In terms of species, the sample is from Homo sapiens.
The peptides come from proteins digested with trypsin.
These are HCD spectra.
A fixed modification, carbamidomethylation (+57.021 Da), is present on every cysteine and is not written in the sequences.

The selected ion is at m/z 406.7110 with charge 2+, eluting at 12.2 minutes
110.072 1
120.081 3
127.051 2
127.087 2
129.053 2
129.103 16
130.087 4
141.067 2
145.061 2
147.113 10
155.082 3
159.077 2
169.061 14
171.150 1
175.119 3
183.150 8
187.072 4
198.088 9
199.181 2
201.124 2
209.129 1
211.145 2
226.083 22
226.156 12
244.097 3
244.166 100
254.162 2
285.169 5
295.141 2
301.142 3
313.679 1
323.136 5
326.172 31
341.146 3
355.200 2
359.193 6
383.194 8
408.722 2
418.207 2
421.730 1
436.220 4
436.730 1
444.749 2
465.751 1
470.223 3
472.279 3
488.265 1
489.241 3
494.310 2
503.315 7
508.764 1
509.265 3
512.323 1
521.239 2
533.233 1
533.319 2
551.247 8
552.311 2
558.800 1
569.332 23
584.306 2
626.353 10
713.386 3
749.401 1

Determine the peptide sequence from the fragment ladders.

Precursor m/z 406.7110 at 2+ works out to 811.407 Da neutral mass.

y series, C-terminal end first, starting from the mass of water plus a proton (19.018):
y1 147.113: +128.095 = K
y2 244.166: +97.053 = P
y3 359.193: +115.027 = D
y4 472.279: +113.086 = L/I
y5 569.332: +97.053 = P
y6 626.353: +57.021 = G
y7 713.386: +87.033 = S
Remainder from the last y ion to MH+: 99.03 = G with the terminal +42.01

Series: b; read from: N-terminus; start: a proton (1.007):
b 187.072: +186.065 = possibly W, or A + D, or E + G
b 244.097: +57.025 = G
b 341.146: +97.049 = P

So the match is (+42.01)-GSGPIDPK, and its mass works out to 811.408 Da. The ladders do not distinguish L from I.

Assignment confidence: 99%
Peak annotations:
127.051 → int SG-H2O
127.087 → int GP-CO
129.103 → y1-H2O
130.087 → y1-NH3
145.061 → int SG
147.113 → y1
155.082 → int GP
159.077 → a2
169.061 → b2-H2O
183.150 → int PI-CO
187.072 → b2
211.145 → int PI
226.083 → b3-H2O
226.156 → y2-H2O
244.097 → b3
244.166 → y2
285.169 → y5++
313.679 → y6++
323.136 → b4-H2O
326.172 → int PID
341.146 → b4
355.200 → int SGPI
359.193 → y3
383.194 → int GPID
436.220 → b5-H2O
472.279 → y4
551.247 → b6-H2O
552.311 → y5-NH3
569.332 → y5
626.353 → y6
713.386 → y7